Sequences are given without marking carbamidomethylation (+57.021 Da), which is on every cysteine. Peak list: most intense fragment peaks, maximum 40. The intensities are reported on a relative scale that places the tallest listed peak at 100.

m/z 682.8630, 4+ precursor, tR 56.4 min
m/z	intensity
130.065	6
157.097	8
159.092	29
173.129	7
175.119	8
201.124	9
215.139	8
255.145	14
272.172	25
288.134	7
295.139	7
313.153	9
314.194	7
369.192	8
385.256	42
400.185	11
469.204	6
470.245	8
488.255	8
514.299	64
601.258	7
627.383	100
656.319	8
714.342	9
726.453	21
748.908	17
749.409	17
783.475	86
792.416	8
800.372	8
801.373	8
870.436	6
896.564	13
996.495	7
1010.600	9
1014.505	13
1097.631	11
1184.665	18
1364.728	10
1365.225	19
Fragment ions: 175.12 y1; 272.17 y2; 385.26 y3; 514.30 y4; 627.38 y5; 314.19 y5++; 726.45 y6; 783.48 y7; 896.56 y8; 1010.60 y9; 1097.63 y10; 1184.67 y11; 748.91 y14++; 201.12 b2; 488.26 b4; 255.15 y2-NH3; 369.19 b3-H2O; 470.25 b4-H2O; 656.32 b5-H2O; 800.37 b7-H2O; 1014.51 b9-H2O; 173.13 a2; 1364.73 precursor++; 157.10 GV internal; 215.14 LT internal; 288.13 WT internal; 295.14 PSQ-H2O internal; 313.15 PSQ internal; 400.19 SPSQ internal; 601.26 PSQSSN internal; 159.09 imm. W; 749.41 y14++ iso1; 801.37 b7-H2O iso1; 1365.23 precursor++ iso1
Sequence: LSWTWGSLTLSPSQSSNLGVLELPR
Certainty: 99%
Elemental formula: C123H194N32O38 | Calculated mass: 2727.4232 Da | Error: -0.1 ppm | Share of listed intensity explained: 94% | Bond coverage: 14 of 24 | Protein's organism: Homo sapiens | Precursor neutral mass: 2727.423 Da

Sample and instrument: The material is from Homo sapiens. The digestion used trypsin. Fragmentation mode: HCD.